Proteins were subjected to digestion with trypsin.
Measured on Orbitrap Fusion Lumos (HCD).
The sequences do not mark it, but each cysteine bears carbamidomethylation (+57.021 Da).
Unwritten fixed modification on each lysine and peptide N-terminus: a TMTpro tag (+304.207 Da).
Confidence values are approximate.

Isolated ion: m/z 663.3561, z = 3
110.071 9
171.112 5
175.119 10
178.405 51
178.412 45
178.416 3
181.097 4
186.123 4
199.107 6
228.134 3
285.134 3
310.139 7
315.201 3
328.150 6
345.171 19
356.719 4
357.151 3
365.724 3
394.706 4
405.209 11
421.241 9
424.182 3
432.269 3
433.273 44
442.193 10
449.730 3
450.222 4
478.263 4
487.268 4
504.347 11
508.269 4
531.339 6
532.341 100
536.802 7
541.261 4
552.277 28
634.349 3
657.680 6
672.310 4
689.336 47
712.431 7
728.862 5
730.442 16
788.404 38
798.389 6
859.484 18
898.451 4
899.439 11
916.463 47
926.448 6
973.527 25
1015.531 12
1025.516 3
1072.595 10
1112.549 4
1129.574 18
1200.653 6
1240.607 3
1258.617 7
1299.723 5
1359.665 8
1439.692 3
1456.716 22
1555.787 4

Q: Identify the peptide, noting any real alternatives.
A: QVPTENVQVHFTER
Est. probability: 0.99

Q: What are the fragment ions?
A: imm. H (110.071), int. PT-28 (171.112), y1 (175.119), int. PT-18 (181.097), int. PT (199.107), int. VQ (228.134), int. HF (285.134), int. PTE-18 (310.139), int. PTE (328.150), y5^2 (345.171), y6^2 (394.706), y3 (405.209), b1 (433.273), int. PTEN (442.193), y7-18^2 (449.730), y7-17^2 (450.222), a2 (504.347), y8^2 (508.269), b2 (532.341), int. PTENV (541.261), y4 (552.277), p-17^3 (657.680), y5-17 (672.310), y5 (689.336), b4-18 (712.431), y12^2 (728.862), b4 (730.442), y6 (788.404), b5 (859.484), y7-18 (898.451), y7-17 (899.439), y7 (916.463), b6 (973.527), y8 (1015.531), b7 (1072.595), y9-17 (1112.549), y9 (1129.574), b8 (1200.653), y10-18 (1240.607), y10 (1258.617), b9 (1299.723), y11 (1359.665), y12-17 (1439.692), y12 (1456.716), y13 (1555.787)